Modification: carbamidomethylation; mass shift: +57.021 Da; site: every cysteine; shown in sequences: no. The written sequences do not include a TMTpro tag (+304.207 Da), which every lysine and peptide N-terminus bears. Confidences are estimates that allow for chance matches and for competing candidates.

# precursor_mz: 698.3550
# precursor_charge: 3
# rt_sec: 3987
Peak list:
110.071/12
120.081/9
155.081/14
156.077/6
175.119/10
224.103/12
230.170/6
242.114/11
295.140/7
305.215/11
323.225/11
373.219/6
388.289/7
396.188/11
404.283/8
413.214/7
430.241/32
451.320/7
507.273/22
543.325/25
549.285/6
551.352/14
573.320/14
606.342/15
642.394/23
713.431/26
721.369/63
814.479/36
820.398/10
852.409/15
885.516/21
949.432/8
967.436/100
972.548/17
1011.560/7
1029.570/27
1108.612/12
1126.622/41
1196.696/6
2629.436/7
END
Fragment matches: 175.12 y(1); 373.22 y(3); 430.24 y(4); 543.33 y(5); 642.39 y(6); 713.43 y(7); 814.48 y(8); 885.52 y(9); 972.55 y(10); 1029.57 y(11); 1126.62 y(12); 507.27 b(2); 606.34 b(3); 721.37 b(4); 852.41 b(5); 967.44 b(6); 413.21 y(4)-NH3; 1011.56 y(11)-H2O; 1108.61 y(12)-H2O; 949.43 b(6)-H2O; 155.08 internal-PG; 224.10 internal-PGS-H2O; 242.11 internal-PGS; 305.22 tag ion
Putative IDs:
* SDVDMDPGSATAVLGPTR (0.99)
Chemical formula: C81[13C]7H146N22[15N]2O32S; Monoisotopic mass: 2092.0431 Da; Mass error: +0.0 ppm; Share of listed intensity explained: 80%; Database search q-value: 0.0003; Protein match: Rho guanine nucleotide exchange factor 1 (Arhgef1, A0A0G2JU01); Protein positions: 412-429; Species: Rattus norvegicus; Measured neutral mass: 2092.043 Da

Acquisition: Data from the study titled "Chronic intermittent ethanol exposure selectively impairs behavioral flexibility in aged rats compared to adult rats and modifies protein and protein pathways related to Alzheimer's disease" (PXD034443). The sample comes from Rattus norvegicus. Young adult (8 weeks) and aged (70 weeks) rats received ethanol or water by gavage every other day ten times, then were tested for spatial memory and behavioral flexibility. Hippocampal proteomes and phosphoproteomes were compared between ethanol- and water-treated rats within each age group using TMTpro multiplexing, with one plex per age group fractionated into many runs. Sample details: material: hippocampus; time: aged (70 weeks old at start); tmt mix: ethanol gavage and water gavage rats; fraction: 15. Protease for the digest: trypsin. The data come from Q Exactive HF.